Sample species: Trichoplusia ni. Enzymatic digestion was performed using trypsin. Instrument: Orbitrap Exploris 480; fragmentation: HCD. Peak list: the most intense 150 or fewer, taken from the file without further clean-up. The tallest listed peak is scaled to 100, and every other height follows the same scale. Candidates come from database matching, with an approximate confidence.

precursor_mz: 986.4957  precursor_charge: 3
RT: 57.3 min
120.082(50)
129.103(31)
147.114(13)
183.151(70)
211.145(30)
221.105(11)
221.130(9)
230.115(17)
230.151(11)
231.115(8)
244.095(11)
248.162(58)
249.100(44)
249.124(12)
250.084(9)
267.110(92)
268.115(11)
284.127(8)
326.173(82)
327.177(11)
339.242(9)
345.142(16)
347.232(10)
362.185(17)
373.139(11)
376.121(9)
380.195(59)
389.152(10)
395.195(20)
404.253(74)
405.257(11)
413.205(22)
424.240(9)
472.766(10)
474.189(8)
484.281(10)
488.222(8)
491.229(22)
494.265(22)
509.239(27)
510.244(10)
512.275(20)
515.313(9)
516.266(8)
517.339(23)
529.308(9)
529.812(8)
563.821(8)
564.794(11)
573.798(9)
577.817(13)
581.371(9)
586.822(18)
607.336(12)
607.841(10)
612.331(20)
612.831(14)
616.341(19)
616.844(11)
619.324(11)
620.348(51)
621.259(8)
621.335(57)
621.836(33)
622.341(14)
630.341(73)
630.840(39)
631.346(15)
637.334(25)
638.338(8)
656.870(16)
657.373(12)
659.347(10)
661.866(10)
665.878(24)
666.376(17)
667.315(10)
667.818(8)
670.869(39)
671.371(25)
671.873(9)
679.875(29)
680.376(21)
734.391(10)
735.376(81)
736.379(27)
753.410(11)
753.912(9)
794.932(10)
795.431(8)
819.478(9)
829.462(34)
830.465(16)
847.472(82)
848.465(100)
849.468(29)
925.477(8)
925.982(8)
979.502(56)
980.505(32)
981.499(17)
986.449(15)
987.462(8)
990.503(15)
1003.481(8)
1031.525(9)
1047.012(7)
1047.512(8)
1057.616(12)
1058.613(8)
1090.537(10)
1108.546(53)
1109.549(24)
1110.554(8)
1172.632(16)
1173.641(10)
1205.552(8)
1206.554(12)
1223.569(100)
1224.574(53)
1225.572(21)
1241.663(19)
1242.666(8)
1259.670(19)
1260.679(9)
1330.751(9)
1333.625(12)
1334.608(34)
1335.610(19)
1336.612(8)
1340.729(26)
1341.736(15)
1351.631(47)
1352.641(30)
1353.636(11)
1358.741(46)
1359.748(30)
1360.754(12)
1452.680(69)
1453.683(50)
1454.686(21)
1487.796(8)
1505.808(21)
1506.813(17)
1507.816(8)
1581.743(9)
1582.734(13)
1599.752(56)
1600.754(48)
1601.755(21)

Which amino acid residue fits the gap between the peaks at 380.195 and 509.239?
The residue matching the gap of 129.044 is glutamate (E), residue mass 129.043.

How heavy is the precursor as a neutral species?
(m/z − 1.00728) × 3 = 2956.465 Da.

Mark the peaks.
147.114 (y1), 248.162 (y2), 347.232 (y3), 404.253 (y4), 517.339 (y5), 620.348 (y6), 735.376 (y7), 848.465 (y8), 979.502 (y9), 1108.546 (y10), 1223.569 (y11), 1351.631 (y12), 1452.680 (y13), 1599.752 (y14), 267.110 (b2), 380.195 (b3), 509.239 (b4), 637.334 (b5), 734.391 (b6), 847.472 (b7), 424.240 (b7(2+)), 472.766 (b8(2+)), 1057.616 (b9), 529.308 (b9(2+)), 1172.632 (b10), 586.822 (b10(2+)), 1259.670 (b11), 630.341 (b11(2+)), 1358.741 (b12), 679.875 (b12(2+)), 1505.808 (b13), 753.410 (b13(2+)), 925.477 (b16(2+)), 129.103 (y1-18), 230.151 (y2-18), 1090.537 (y10-18), 1205.552 (y11-18), 1206.554 (y11-17), 1333.625 (y12-18), 1334.608 (y12-17), 667.315 (y12-18(2+)), 1581.743 (y14-18), 1582.734 (y14-17), 249.100 (b2-18), 362.185 (b3-18), 491.229 (b4-18), 619.324 (b5-18), 829.462 (b7-18), 577.817 (b10-18(2+)), 1241.663 (b11-18), 621.335 (b11-18(2+)), 1340.729 (b12-18), 670.869 (b12-18(2+)), 1487.796 (b13-18), 794.932 (b14-18(2+)), 1047.012 (b18-17(2+)), 819.478 (a7), 1330.751 (a12), 183.151 (int(PI-28)), 211.145 (int(PI)), 221.130 (int(FT-28)), 230.115 (int(TQ)), 231.115 (int(FT-18)), 244.095 (int(QD)), 249.124 (int(FT)), 326.173 (int(PID)), 339.242 (int(KPI)), 345.142 (int(TQD)), 373.139 (int(QDE)), 376.121 (int(DEM)), 389.152 (int(DCIG)), 413.205 (int(PIDS)), 474.189 (int(TQDE)), 512.275 (int(PIDSV)), 659.347 (int(PIDSVF)), 120.082 (imm. F), 268.115 (b2+i), 327.177 (int(PID)+i), 405.257 (y4+i), 510.244 (b4+i), 529.812 (b9(2+)+i), 621.836 (b11-18(2+)+i), 622.341 (b11-18(2+)+2i), 630.840 (b11(2+)+i), 631.346 (b11(2+)+2i), 638.338 (b5+i), 667.818 (y12-18(2+)+i), 671.371 (b12-18(2+)+i), 671.873 (b12-18(2+)+2i), 680.376 (b12(2+)+i), 736.379 (y7+i), 753.912 (b13(2+)+i), 795.431 (b14-18(2+)+i), 830.465 (b7-18+i), 849.468 (y8+i), 925.982 (b16(2+)+i), 980.505 (y9+i), 1047.512 (b18-17(2+)+i), 1058.613 (b9+i), 1109.549 (y10+i), 1110.554 (y10+2i), 1173.641 (b10+i), 1224.574 (y11+i), 1225.572 (y11+2i), 1242.666 (b11-18+i), 1260.679 (b11+i), 1335.610 (y12-17+i), 1336.612 (y12-17+2i), 1341.736 (b12-18+i), 1352.641 (y12+i), 1353.636 (y12+2i), 1359.748 (b12+i), 1360.754 (b12+2i), 1453.683 (y13+i), 1454.686 (y13+2i), 1506.813 (b13+i), 1507.816 (b13+2i), 1600.754 (y14+i), 1601.755 (y14+2i)

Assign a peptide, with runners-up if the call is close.
EHLEKPIPIDSVFTQDEMIDCIGVTK 99%

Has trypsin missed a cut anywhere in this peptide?
Zero missed sites.

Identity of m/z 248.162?
m/z 248.162 represents y2, namely the last 2 residues (TK), charge 1+.

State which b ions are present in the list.
b2, b3, b4, b5, b6, b7, b8, b9, b10, b11, b12, b13 and b16.